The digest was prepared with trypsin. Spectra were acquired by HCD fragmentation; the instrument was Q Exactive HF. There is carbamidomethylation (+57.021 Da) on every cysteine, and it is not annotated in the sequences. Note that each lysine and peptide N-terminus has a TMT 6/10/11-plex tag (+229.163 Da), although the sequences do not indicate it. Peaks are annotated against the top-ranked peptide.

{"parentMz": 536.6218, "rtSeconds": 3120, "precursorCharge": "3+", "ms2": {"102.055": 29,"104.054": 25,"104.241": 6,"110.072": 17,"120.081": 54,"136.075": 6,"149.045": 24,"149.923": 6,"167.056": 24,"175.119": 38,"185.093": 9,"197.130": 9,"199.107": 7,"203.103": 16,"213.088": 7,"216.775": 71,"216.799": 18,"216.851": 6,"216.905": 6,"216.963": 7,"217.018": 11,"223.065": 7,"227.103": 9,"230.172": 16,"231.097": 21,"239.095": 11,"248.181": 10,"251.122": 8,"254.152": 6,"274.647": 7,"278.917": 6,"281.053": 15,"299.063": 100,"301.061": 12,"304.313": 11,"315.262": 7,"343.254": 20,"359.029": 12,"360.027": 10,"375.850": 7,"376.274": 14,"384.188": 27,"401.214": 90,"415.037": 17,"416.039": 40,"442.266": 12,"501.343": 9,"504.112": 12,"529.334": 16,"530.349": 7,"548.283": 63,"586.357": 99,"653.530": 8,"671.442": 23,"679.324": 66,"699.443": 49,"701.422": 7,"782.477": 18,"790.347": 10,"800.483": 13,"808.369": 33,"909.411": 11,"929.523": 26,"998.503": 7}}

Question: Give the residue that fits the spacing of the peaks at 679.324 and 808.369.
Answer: With a residue mass of 129.043, glutamate (E) matches the gap of 129.045.

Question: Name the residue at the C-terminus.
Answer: Arginine, i.e. R.

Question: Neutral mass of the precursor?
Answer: M = (m/z − 1.00728) × 3 = 1606.844 Da.

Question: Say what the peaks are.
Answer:
mz,ion
175.119,y1
401.214,y3
548.283,y4
274.647,y4^2
679.324,y5
808.369,y6
909.411,y7
343.254,b1
529.334,b2
586.357,b3
699.443,b4
800.483,b5
929.523,b6
384.188,y3-17
790.347,y6-18
782.477,b5-18
315.262,a1
501.343,a2
671.442,a4
199.107,int. PE-28
203.103,int. TE-28
213.088,int. TE-18
227.103,int. PE
231.097,int. TE
102.055,Imm-E
104.054,Imm-M
120.081,Imm-F
230.172,intact tag

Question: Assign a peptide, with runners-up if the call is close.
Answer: LWGLTEMFPER [confident]

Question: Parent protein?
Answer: Mitochondrial import receptor subunit TOM22 homolog (Tomm22, Q75Q41), residues 48 to 58.

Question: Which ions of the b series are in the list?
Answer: b1, b2, b3, b4, b5 and b6.